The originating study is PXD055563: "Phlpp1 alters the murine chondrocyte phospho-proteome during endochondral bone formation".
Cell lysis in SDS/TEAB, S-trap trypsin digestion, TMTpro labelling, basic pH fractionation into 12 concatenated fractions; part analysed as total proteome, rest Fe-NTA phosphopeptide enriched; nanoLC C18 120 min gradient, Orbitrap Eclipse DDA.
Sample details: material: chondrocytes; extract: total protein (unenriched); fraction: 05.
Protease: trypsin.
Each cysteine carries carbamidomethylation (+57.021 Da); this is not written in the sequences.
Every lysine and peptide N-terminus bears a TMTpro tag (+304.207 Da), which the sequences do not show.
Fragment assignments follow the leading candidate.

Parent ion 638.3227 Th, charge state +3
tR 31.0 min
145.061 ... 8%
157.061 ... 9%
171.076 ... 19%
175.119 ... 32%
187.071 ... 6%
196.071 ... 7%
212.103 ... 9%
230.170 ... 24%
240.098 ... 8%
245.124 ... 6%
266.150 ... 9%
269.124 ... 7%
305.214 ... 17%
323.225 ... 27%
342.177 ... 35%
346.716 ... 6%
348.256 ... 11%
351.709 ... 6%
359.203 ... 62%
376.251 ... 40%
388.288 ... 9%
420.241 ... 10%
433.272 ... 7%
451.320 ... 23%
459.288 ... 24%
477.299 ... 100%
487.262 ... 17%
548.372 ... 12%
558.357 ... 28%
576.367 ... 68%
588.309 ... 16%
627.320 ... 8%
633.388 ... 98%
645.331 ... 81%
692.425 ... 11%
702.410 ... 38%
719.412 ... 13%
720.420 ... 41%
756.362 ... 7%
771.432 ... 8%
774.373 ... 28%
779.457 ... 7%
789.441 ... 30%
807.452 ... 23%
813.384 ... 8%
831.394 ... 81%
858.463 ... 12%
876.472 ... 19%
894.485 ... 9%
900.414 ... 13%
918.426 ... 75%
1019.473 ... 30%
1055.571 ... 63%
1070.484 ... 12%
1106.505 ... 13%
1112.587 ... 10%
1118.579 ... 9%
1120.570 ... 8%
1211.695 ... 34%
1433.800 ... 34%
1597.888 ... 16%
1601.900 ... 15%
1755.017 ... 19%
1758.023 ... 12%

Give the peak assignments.
- 175.119: y1
- 359.203: y3
- 487.262: y4
- 588.309: y5
- 645.331: y6
- 774.373: y7
- 831.394: y8
- 918.426: y9
- 1019.473: y10
- 1106.505: y11
- 376.251: b1
- 477.299: b2
- 576.367: b3
- 633.388: b4
- 720.420: b5
- 807.452: b6
- 894.485: b7
- 245.124: y2-NH3
- 342.177: y3-NH3
- 627.320: y6-H2O
- 756.362: y7-H2O
- 813.384: y8-H2O
- 900.414: y9-H2O
- 459.288: b2-H2O
- 558.357: b3-H2O
- 702.410: b5-H2O
- 789.441: b6-H2O
- 876.472: b7-H2O
- 348.256: a1
- 548.372: a3
- 692.425: a5
- 779.457: a6
- 145.061: int(GS)
- 187.071: int(GE)
- 305.214: cleaved tag

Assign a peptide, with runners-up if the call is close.
ATVGSSSTSGEGTQPSR 99%

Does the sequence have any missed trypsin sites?
Zero.

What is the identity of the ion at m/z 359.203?
The ion at m/z 359.203 is y3, corresponding to the last 3 residues (PSR), charge 1+.

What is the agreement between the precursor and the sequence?
The error is +0.2 ppm relative to the theoretical m/z of 638.3226.

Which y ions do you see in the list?
y1, y3, y4, y5, y6, y7, y8, y9, y10 and y11.